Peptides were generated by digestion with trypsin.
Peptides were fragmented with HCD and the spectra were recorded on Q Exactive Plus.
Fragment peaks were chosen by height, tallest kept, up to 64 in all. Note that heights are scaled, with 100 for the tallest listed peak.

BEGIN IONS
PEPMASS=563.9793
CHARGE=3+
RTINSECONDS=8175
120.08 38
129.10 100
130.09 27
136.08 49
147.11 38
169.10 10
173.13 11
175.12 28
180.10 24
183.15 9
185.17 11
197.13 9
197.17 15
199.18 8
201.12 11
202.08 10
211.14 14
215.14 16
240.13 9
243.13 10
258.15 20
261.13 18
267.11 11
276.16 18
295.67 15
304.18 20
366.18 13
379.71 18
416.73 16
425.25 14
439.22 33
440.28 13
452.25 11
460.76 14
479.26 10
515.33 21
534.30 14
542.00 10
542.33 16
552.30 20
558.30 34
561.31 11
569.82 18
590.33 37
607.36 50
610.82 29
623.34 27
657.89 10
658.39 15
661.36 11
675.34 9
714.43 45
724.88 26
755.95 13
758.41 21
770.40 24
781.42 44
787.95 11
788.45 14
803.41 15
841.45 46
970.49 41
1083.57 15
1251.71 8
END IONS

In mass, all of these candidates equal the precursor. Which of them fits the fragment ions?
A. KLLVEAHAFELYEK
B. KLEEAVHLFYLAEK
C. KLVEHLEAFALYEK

Candidate C: KLVEHLEAFALYEK. Matched b and y ions stand at 8 for A, 8 for B and 20 for C.

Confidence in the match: firm
Labelled peaks: Imm-F at 120.08, y1-H2O at 129.10, y1-NH3 at 130.09, Imm-Y at 136.08, y1 at 147.11, int LE-CO at 215.14, int LE at 243.13, y2-H2O at 258.15, int EH at 267.11, y2 at 276.16, b5-NH3^2 at 295.67, b5^2 at 304.18, int VEH at 366.18, b7-NH3^2 at 416.73, b7^2 at 425.25, y3 at 439.22, b8-NH3^2 at 452.25, b8^2 at 460.76, int LVEH at 479.26, b9^2 at 534.30, y4 at 552.30, precursor-NH3^3 at 558.30, b10-NH3^2 at 561.31, b10^2 at 569.82, b5-NH3 at 590.33, b5 at 607.36, y10^2 at 610.82, y5 at 623.34, y11^2 at 675.34, y12^2 at 724.88, y6 at 770.40, y13^2 at 781.42, y7 at 841.45, y8 at 970.49, y9 at 1083.57, b11 at 1251.71